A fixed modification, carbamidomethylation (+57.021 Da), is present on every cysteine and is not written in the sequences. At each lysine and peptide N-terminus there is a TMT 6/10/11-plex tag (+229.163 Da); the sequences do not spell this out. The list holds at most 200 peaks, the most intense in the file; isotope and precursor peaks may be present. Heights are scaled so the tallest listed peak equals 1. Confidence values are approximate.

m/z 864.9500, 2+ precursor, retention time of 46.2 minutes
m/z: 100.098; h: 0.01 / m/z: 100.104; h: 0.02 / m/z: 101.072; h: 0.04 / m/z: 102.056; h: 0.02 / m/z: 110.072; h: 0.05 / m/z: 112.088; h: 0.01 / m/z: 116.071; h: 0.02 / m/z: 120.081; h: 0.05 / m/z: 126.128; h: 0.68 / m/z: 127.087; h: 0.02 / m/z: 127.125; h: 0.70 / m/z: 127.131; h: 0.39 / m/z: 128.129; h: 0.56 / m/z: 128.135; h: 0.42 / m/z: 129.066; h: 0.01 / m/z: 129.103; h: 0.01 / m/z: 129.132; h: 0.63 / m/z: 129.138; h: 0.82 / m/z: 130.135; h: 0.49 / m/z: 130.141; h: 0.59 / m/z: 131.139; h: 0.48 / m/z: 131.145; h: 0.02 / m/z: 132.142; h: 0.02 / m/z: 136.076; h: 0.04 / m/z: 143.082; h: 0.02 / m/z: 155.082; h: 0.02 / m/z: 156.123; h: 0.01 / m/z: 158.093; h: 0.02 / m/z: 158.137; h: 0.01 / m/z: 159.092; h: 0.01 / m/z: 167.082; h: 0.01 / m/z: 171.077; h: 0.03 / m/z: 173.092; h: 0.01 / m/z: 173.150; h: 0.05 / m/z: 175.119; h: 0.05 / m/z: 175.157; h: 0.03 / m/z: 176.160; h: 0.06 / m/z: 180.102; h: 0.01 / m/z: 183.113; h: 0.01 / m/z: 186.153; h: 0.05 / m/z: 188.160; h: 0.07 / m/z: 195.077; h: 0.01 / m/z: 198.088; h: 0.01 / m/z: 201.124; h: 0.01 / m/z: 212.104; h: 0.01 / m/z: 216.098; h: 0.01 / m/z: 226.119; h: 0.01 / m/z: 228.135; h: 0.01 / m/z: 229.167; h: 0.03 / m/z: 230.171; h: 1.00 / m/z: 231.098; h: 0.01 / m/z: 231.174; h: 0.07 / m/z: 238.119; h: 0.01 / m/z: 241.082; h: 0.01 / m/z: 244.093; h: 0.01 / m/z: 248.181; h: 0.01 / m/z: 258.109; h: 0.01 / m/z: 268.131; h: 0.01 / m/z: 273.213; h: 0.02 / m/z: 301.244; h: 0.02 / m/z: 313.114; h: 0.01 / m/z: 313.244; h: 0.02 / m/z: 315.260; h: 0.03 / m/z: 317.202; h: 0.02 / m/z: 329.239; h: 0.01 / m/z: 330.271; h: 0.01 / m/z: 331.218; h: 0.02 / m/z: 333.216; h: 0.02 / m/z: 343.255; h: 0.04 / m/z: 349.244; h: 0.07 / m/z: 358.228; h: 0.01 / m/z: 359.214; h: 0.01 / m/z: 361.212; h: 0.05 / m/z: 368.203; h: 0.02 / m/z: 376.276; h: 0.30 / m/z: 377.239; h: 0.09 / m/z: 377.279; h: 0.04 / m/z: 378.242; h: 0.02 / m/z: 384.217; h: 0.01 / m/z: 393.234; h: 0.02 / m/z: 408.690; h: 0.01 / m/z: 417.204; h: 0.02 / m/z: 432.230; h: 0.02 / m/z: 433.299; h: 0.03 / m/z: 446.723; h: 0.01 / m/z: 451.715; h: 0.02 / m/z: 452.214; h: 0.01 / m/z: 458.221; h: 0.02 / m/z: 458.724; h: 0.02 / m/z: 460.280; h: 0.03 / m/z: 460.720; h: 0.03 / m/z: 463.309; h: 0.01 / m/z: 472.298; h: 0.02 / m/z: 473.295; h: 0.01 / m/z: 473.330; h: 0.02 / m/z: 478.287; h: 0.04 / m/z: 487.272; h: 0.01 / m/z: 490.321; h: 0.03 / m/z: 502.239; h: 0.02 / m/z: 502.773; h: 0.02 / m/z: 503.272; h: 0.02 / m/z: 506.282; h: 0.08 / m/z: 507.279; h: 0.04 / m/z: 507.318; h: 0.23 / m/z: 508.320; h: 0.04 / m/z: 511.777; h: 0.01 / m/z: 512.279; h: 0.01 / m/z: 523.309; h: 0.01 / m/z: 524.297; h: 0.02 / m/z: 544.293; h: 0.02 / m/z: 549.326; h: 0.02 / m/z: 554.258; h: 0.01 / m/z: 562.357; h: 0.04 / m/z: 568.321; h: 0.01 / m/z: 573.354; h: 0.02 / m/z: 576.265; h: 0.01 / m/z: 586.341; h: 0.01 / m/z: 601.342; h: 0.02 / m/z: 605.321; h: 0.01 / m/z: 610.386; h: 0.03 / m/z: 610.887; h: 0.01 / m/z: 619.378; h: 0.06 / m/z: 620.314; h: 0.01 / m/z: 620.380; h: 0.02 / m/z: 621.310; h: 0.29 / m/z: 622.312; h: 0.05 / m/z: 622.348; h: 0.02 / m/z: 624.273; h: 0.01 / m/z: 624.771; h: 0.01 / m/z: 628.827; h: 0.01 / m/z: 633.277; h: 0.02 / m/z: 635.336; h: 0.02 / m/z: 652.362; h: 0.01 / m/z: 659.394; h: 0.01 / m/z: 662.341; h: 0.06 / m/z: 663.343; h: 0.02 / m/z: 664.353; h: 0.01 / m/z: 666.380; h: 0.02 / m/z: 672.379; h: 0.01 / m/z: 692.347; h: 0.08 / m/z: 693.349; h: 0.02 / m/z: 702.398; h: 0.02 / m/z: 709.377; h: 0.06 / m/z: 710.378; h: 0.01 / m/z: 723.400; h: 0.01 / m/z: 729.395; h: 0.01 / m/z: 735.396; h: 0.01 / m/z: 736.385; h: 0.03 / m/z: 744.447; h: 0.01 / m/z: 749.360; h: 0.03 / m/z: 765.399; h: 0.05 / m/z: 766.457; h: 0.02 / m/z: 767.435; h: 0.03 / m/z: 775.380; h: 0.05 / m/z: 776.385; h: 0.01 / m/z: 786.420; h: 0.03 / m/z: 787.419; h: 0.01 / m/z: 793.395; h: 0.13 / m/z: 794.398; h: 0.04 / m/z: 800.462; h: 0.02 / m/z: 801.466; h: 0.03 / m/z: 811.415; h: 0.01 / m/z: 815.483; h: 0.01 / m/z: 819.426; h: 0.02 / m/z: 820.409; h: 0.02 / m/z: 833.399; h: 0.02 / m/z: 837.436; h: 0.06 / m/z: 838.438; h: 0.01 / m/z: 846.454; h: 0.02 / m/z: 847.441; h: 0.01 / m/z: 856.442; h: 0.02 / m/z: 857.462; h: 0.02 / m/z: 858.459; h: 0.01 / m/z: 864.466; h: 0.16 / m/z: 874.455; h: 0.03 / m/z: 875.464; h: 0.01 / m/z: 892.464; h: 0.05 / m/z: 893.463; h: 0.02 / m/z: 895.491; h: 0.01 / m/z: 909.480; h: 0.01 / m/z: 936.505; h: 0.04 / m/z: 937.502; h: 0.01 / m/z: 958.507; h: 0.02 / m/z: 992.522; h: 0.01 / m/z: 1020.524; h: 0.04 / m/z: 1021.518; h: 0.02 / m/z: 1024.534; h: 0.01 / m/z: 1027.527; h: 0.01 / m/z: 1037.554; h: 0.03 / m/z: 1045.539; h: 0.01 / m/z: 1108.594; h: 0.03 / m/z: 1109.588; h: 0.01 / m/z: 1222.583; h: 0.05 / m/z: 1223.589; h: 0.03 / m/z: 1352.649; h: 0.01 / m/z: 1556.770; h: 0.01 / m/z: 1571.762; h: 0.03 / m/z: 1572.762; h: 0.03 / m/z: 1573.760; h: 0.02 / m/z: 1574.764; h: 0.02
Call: FEDATVQSDMK
Confidence: 0.99
Formula: C69[13C]8H123N15[15N]2O25S
Calculated monoisotopic mass: 1727.8806 Da
Precursor error: +2.8 ppm
Matched intensity: 78%
Cleavages seen: 10 of 10
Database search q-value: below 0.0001
Assigned peaks:
376.28 y1
507.32 y2
622.35 y3
709.38 y4
837.44 y5
936.51 y6
1037.55 y7
1108.59 y8
1352.65 y10
377.24 b1
506.28 b2
621.31 b3
692.35 b4
793.40 b5
892.46 b6
1020.52 b7
1222.58 b9
605.32 y3-NH3
819.43 y5-H2O
820.41 y5-NH3
775.38 b5-H2O
874.46 b6-H2O
349.24 a1
478.29 a2
664.35 a4
765.40 a5
864.47 a6
992.52 a7
856.44 precursor-NH3^2
101.07 imm. Q
102.06 imm. E
120.08 imm. F
230.17 tag ion
126.13 reporter
127.13 reporter
127.13 reporter
128.13 reporter
128.14 reporter
129.13 reporter
129.14 reporter
130.14 reporter
130.14 reporter
131.14 reporter
131.15 reporter
132.14 reporter iso1
231.17 tag ion iso1
377.28 y1 iso1
378.24 b1 iso1
508.32 y2 iso1
622.31 b3 iso1
693.35 b4 iso1
710.38 y4 iso1
776.39 b5-H2O iso1
794.40 b5 iso1
838.44 y5 iso1
875.46 b6-H2O iso1
893.46 b6 iso1
937.50 y6 iso1
1021.52 b7 iso1
1109.59 y8 iso1
1223.59 b9 iso1

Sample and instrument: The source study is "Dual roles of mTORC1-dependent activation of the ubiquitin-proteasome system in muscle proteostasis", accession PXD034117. The sample was obtained from Mus musculus. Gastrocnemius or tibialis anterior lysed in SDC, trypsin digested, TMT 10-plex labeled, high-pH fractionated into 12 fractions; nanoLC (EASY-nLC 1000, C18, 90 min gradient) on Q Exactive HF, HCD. Recorded for this sample: material: skeletal muscle. Protease: trypsin. The instrument in this experiment was Q Exactive HF.